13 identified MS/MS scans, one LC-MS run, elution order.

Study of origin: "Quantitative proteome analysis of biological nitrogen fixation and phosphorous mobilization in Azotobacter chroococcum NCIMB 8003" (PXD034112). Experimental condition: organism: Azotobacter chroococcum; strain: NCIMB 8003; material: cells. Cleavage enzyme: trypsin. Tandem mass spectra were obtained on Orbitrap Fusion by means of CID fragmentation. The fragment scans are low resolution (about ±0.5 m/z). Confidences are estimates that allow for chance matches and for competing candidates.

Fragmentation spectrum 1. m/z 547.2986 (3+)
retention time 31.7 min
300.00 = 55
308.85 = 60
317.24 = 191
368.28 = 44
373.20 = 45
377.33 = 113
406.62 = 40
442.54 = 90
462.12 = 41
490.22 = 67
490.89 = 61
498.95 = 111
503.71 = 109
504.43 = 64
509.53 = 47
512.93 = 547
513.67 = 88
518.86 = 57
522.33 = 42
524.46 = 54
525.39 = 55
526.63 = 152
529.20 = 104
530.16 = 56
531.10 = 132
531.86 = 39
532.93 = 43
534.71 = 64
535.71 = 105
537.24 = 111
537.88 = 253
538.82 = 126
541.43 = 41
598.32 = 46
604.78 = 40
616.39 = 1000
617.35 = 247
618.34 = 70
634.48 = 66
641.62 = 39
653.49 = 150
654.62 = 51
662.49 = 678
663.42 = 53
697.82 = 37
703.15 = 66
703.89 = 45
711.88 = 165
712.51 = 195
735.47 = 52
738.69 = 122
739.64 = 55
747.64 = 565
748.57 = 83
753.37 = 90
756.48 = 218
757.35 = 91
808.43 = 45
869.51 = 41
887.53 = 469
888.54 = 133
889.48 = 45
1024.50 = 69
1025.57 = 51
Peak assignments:
ion	m/z
y3 +VAK	317.24
y6 +PSD	616.39
y7 +H	753.37
y7 2+	377.33
b8	887.53
b9 +H	1024.50
b9 2+	512.93
b12 2+ +PSD	662.49
b13 2+ +V	711.88
b14 2+ +A	747.64
y6-H2O	598.32
b8-H2O	869.51
b9-H2O 2+	503.71
b12-H2O 2+	653.49
b7 or y14 2+	756.48
y6 13C	617.35
b8 13C	888.54
b9 13C	1025.57
Putative IDs:
  QLRGTSLMHPSDVAK | confident

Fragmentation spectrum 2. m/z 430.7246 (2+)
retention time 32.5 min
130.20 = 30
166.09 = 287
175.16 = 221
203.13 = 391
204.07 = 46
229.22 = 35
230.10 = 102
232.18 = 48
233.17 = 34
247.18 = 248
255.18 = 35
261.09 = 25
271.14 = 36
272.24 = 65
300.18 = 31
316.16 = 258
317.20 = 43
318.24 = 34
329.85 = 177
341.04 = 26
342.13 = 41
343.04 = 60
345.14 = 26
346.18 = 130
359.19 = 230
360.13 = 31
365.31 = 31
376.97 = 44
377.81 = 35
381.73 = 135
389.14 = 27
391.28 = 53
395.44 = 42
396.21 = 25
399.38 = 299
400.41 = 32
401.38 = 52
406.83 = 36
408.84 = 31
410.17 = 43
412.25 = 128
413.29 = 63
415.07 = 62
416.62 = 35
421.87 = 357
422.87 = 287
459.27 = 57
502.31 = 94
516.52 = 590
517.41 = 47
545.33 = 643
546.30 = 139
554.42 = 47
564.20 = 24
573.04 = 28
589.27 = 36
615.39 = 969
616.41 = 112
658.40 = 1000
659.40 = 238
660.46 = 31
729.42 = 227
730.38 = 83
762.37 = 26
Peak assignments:
ion	m/z
y2 +PR	272.24
y3 +S	359.19
y5 +DA	545.33
y6 +L	658.40
y6 2+	329.85
y7 +A	729.42
b2 +MA	203.13
b3 +L	316.16
b5 +DA	502.31
b6 +S	589.27
y2-NH3	255.18
y4-H2O	412.25
y1 or a2	175.16
parent-H2O 2+	421.87
y3 13C	360.13
y5 13C	546.30
y6 13C	659.40
y7 13C	730.38
Putative IDs:
  MALDASPR | confident

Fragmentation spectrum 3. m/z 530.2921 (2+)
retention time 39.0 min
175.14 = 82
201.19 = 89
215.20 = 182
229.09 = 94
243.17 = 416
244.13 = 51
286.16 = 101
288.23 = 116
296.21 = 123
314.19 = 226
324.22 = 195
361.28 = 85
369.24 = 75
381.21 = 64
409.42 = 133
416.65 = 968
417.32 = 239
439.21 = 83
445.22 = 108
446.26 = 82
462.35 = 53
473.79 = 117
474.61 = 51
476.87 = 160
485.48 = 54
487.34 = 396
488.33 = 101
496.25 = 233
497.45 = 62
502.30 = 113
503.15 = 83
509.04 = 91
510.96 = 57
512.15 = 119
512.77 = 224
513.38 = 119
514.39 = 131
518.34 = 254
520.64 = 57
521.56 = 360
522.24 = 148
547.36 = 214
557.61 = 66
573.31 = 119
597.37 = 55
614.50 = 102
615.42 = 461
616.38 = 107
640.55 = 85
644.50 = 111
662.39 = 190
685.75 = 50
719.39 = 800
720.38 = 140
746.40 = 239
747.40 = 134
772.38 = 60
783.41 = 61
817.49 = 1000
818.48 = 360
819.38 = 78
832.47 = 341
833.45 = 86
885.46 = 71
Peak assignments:
ion	m/z
y1 +R	175.14
y2 +L	288.23
y4 +AQ	487.34
y5 +Q	615.42
y6 +M	746.40
y7 +A	817.49
y7 2+	409.42
y8 2+ +E	473.79
b2 +LE	243.17
b3 +A	314.19
b4 +M	445.22
b5 +Q	573.31
b7 +AQ	772.38
b8 +L	885.46
y5-H2O	597.37
b3-H2O	296.21
a2	215.20
a3	286.16
parent-H2O 2+	521.56
y4 13C	488.33
y5 13C	616.38
y6 13C	747.40
y7 13C	818.48
Putative IDs:
  LEAMQAQLR | confident

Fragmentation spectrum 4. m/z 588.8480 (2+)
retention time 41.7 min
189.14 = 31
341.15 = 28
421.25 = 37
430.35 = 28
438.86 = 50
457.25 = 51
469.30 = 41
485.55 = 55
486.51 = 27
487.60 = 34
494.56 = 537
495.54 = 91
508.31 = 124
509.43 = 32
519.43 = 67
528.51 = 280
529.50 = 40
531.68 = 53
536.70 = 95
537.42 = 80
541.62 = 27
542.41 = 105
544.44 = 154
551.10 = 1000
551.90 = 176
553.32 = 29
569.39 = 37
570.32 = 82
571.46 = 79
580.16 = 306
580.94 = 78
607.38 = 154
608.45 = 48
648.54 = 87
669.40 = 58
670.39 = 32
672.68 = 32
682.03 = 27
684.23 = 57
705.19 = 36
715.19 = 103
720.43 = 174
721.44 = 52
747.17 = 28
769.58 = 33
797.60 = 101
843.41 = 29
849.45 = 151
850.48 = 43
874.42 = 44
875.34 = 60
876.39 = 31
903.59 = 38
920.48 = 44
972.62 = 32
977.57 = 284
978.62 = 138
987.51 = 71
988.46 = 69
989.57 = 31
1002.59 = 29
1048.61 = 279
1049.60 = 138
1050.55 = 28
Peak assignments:
ion	m/z
y3 +FVR	421.25
y4 +S	508.31
y5 +V	607.38
y6 +I	720.43
y7 +E	849.45
y8 +A	920.48
y9 +G	977.57
y10 +A	1048.61
b5	457.25
b6 +I	570.32
b7 +V	669.40
b10 +SFV	1002.59
b6-NH3	553.32
parent-H2O 2+	580.16
y4 13C	509.43
y5 13C	608.45
b7 13C	670.39
y6 13C	721.44
y7 13C	850.48
y9 13C	978.62
y10 13C	1049.60
Putative IDs:
  KAGAEIVSFVR | confident

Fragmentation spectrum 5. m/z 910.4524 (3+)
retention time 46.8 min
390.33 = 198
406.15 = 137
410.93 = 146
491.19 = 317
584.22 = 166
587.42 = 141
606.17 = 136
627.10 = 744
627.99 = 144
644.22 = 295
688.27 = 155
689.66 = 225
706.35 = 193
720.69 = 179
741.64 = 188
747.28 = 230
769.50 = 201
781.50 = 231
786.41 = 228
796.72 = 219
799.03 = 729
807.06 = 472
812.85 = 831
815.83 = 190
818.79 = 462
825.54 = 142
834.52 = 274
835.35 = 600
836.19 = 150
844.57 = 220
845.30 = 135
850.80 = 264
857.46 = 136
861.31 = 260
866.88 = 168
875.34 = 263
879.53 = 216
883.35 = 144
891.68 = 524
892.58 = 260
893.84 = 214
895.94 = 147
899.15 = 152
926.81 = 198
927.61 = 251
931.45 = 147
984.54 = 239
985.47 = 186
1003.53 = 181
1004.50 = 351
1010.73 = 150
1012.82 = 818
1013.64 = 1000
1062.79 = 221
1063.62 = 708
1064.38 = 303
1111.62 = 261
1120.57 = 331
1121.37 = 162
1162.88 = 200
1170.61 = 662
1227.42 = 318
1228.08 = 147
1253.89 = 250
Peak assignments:
ion	m/z
y3 +C(+57.02)AR	406.15
y5 +HT	644.22
y7 +AA	786.41
y8 +A	857.46
y12 2+	627.10
y16 2+	799.03
y17 2+ +A	834.52
y18 2+ +N	891.68
y19 2+ +A	926.81
y21 2+ +GN	1012.82
y23 3+ +NT	747.28
y24 2+ +T	1170.61
y25 2+ +L	1227.42
y25 3+	818.79
b3 +YLL	390.33
b4 +T	491.19
b6 +NT	706.35
b24 2+	1162.88
b5-H2O	587.42
b6-H2O	688.27
b9-NH3	931.45
Putative IDs:
  YLLTNTGNANAGTGEPGLQAAAHTC(+57.02)AR | confident

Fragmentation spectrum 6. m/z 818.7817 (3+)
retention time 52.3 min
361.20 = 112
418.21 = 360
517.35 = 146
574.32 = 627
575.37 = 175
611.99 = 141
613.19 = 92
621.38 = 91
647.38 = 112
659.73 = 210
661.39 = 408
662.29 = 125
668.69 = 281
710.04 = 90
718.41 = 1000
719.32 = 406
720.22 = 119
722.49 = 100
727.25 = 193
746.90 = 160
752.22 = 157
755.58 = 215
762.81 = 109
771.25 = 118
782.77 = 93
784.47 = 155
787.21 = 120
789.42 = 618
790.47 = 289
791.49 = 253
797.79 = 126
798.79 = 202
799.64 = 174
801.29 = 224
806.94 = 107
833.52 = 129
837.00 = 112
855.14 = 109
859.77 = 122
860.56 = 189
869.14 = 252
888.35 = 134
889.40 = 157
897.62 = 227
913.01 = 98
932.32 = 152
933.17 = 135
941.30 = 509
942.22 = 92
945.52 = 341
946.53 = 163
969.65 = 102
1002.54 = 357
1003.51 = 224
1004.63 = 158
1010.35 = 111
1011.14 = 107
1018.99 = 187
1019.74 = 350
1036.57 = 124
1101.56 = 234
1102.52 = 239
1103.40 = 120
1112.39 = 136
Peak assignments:
ion	m/z
y3 +EGR	361.20
y4 +G	418.21
y5 +V	517.35
y6 +G	574.32
y7 +S	661.39
y8 +G	718.41
y9 +A	789.42
y11 +GV	945.52
y12 +G	1002.54
y13 +V	1101.56
y22 2+	913.01
b17 2+	755.58
b19 2+ +GV	833.52
b20 2+ +A	869.14
b22 2+ +GS	941.30
b23 2+ +G	969.65
b26 2+ +VGE	1112.39
b14-H2O 2+	611.99
b9 or b21 2+	897.62
y6 13C	575.37
y7 13C	662.29
y8 13C	719.32
y9 13C	790.47
y11 13C	946.53
y12 13C	1003.51
Putative IDs:
  IEGTKTPIGAGAGSIVGGVAGSGVGEGR | confident

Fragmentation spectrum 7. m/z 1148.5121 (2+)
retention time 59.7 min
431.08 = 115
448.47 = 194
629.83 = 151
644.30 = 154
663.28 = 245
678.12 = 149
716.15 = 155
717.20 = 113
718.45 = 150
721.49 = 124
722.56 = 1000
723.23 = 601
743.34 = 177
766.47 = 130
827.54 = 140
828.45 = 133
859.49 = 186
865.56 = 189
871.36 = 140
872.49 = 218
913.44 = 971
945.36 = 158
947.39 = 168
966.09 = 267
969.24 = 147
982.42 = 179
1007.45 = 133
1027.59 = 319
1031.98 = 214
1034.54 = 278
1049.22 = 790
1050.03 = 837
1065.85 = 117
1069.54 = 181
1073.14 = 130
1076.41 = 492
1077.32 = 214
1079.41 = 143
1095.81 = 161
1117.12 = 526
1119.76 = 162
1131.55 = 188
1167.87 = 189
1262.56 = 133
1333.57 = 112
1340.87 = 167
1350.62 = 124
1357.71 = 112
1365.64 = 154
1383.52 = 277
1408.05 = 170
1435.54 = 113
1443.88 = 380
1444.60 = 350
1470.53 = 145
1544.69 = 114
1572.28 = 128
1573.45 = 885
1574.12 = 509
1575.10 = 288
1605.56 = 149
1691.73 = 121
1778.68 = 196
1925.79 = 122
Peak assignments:
ion	m/z
y3 +LC(+57.02)R	448.47
y6 +SGA	663.28
y8 +SY	913.44
y9 +Y	1076.41
y11 +DA	1262.56
y12 +A	1333.57
y18 2+	1027.59
b9	1034.54
b12 +DAY	1383.52
b13 +S	1470.53
y14-H2O	1544.69
b8-H2O	945.36
b10-H2O	1131.55
b12-H2O	1365.64
y9 13C	1077.32
Putative IDs:
  LEEFSQNDADAYSYSGALC(+57.02)R | probable

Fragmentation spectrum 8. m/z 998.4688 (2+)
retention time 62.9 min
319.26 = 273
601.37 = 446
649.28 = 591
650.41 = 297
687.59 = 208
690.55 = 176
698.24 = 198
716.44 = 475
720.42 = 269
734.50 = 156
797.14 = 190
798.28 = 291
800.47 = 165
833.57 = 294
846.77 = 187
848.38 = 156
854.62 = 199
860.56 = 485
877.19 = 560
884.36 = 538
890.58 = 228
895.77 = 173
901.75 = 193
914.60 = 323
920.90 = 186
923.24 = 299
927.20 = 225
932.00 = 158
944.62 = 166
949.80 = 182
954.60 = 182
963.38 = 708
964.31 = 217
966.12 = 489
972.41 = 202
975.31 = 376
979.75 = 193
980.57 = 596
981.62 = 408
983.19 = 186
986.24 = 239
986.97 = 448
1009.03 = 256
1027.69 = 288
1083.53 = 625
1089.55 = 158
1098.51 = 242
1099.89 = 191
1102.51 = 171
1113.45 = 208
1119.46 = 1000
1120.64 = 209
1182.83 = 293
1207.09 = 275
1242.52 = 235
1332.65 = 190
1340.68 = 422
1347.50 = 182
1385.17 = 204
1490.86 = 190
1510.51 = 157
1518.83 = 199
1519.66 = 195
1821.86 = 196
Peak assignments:
ion	m/z
y3 +SGR	319.26
y6 +C(+57.02)GL	649.28
y7 +A	720.42
y8 +L	833.57
y9 +G	890.58
y11 +DN	1119.46
y13 +NV	1332.65
y14 +W	1518.83
y17 2+ +YEN	963.38
b7	877.19
b12	1347.50
b17	1821.86
y11-NH3	1102.51
b8-NH3	975.31
b9-NH3	1089.55
y6 13C	650.41
y11 13C	1120.64
y14 13C	1519.66
Putative IDs:
  AYENWNVDNGLAC(+57.02)GLSGR | confident

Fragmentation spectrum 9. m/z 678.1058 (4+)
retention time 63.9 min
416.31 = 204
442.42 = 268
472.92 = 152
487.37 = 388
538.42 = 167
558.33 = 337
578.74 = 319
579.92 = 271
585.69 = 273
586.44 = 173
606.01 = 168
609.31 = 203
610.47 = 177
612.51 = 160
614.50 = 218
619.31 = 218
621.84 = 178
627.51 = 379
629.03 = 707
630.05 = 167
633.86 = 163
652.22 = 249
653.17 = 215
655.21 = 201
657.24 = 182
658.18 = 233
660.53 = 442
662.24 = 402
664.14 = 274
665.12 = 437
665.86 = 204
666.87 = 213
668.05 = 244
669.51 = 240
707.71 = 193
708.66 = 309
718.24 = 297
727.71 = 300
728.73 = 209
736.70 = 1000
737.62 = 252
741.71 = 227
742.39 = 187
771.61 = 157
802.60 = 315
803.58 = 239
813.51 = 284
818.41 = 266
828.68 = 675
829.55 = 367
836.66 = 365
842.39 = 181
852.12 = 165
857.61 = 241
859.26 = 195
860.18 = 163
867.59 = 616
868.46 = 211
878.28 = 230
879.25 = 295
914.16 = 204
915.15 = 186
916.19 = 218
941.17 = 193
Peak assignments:
ion	m/z
y3 +QLR	416.31
y4 +A	487.37
y5 +A	558.33
y8 +AEA	829.55
y12 2+	629.03
y15 2+ +GSA	736.70
b8	813.51
b18 2+	941.17
b10 2+ or b5-H2O	538.42
Putative IDs:
  ALNEKGAEFDYGSASARLAEAAAQLR | confident

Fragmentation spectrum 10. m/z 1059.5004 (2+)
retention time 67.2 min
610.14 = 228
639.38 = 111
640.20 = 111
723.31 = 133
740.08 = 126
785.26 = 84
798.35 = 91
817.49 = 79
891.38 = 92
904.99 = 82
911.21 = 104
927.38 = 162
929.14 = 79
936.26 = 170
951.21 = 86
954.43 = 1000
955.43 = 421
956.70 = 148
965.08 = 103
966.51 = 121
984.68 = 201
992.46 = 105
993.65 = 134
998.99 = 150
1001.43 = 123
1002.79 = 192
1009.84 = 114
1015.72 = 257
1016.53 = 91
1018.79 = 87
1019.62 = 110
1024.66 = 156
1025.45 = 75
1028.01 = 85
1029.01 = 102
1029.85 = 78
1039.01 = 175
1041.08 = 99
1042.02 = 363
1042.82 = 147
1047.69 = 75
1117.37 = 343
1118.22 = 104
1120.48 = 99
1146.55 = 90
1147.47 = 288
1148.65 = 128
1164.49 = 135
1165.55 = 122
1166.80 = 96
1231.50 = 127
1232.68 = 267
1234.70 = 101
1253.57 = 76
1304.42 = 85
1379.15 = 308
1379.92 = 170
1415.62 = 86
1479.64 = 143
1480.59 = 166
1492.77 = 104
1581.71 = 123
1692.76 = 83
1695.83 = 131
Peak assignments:
ion	m/z
y8	954.43
y9 +Y	1117.37
y10 +N	1231.50
y12 +TF	1479.64
b5	639.38
b8 +TFN	1001.43
b9 +Y	1164.49
b6-NH3	723.31
b9-H2O	1146.55
b9-NH3	1147.47
b14-NH3	1692.76
y8 13C	955.43
y9 13C	1118.22
b9-NH3 13C	1148.65
b9 13C	1165.55
Putative IDs:
  YFINTTFNYPTM(+15.99)AEAYR | probable

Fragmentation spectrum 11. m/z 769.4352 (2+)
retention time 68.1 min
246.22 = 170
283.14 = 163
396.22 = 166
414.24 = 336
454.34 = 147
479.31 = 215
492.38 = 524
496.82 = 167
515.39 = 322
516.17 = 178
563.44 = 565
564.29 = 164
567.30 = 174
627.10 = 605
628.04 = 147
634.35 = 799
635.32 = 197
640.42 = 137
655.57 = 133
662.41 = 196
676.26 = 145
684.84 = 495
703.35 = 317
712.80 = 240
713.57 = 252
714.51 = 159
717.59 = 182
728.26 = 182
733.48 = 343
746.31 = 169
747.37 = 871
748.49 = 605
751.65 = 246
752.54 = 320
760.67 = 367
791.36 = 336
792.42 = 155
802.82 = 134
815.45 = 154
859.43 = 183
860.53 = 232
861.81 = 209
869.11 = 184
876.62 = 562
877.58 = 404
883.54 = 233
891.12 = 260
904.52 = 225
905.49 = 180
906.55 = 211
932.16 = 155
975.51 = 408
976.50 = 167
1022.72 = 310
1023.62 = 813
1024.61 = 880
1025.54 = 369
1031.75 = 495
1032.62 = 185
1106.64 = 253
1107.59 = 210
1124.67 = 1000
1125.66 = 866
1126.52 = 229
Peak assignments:
ion	m/z
y4	492.38
y5 +A	563.44
y6 +A	634.35
y7 +L	747.37
y8 +E	876.62
y9 +F	1023.62
y10 +T	1124.67
y11 2+ +K	627.10
b4	414.24
b5 +T	515.39
b6 +F	662.41
b7 +E	791.36
b8 +L	904.52
b9 +A	975.51
y8-NH3	859.43
y10-H2O	1106.64
b4-H2O or b7 2+	396.22
parent-H2O 2+	760.67
y5 13C	564.29
y6 13C	635.32
b7 13C	792.42
y8 13C	877.58
b9 13C	976.50
y10-H2O 13C	1107.59
y10 13C	1125.66
Putative IDs:
  LGDKTFELAAGFLR | confident

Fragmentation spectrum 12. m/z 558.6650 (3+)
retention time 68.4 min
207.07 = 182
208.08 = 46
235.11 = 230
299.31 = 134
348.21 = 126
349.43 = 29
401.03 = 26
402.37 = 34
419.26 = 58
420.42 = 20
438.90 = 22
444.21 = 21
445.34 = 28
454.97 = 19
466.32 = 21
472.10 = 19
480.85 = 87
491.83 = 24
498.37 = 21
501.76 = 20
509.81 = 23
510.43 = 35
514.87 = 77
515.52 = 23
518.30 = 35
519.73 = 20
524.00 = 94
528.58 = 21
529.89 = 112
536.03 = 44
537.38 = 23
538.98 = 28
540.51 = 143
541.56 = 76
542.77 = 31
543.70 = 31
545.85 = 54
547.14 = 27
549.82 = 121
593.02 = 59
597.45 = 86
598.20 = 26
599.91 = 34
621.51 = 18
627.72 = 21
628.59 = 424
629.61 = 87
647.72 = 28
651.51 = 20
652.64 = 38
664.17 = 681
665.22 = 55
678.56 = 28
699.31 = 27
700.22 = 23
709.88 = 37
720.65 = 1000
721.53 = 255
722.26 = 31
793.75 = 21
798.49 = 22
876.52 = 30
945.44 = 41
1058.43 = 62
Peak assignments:
ion	m/z
y4	402.37
y8	798.49
y11 2+ +EDR	599.91
y13 2+ +AG	664.17
y14 2+ +L	720.65
y14 3+	480.85
y15 3+ +F	529.89
b2 +SF	235.11
b3 +L	348.21
b4 +A	419.26
b8	876.52
b8 2+	438.90
b10 2+ +GL	524.00
y5-NH3	498.37
a2	207.07
y6 or y12 2+	628.59
b4 13C	420.42
Putative IDs:
  SFLAGEDRGLLLAALK | confident

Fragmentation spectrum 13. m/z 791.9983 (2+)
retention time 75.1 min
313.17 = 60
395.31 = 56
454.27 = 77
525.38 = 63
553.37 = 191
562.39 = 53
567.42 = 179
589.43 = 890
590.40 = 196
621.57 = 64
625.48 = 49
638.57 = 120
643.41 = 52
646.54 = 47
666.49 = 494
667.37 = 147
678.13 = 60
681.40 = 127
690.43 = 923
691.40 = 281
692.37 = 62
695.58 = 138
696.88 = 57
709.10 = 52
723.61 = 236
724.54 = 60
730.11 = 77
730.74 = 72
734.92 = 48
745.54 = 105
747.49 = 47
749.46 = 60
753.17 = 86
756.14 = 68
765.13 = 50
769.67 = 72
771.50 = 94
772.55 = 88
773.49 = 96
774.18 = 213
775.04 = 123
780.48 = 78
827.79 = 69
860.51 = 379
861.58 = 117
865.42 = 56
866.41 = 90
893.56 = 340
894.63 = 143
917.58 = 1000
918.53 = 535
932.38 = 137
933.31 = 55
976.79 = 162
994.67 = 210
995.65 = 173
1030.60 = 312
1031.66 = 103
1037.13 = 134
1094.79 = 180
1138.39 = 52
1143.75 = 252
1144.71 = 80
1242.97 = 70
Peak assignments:
ion	m/z
y5	589.43
y6 +T	690.43
y8 +AV	860.51
y9 +G	917.58
y10 +L	1030.60
y11 +L	1143.75
b6	553.37
b7 +L	666.49
b8 +G	723.61
b10 +AV	893.56
b11 +T	994.67
y7-H2O	771.50
a4	313.17
a6	525.38
a7	638.57
y5 13C	590.40
b7 13C	667.37
y6 13C	691.40
b8 13C	724.54
y8 13C	861.58
b10 13C	894.63
y9 13C	918.53
y10 13C	1031.66
y11 13C	1144.71
Putative IDs:
  VAGLVLLGAVTPIFGR | confident